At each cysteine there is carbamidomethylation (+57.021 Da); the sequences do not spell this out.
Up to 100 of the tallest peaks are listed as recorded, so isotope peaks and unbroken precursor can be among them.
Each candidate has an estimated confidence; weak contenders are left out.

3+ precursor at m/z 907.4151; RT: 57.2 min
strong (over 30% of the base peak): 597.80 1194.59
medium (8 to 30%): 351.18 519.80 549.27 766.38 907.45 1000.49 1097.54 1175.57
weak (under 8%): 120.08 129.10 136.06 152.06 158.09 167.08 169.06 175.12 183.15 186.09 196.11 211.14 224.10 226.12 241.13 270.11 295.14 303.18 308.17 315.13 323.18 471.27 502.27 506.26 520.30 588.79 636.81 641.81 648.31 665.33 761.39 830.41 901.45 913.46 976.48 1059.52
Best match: LPGAEGPAISDGEEGGGEPGAGGGAAGAAGAGR
Est. probability: 60%
Peak labels:
y1-NH3	158.09
y1	175.12
a2	183.15
internal GAG	186.09
b2	211.14
internal PGA	226.12
y3	303.18
internal GAEG	315.13
y6	502.27
y15++	549.27
y14	1000.49
y15	1097.54

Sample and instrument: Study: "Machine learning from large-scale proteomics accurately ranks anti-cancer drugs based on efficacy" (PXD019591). The sample is from Homo sapiens. The peptides result from digestion with trypsin. Run on Q Exactive Plus.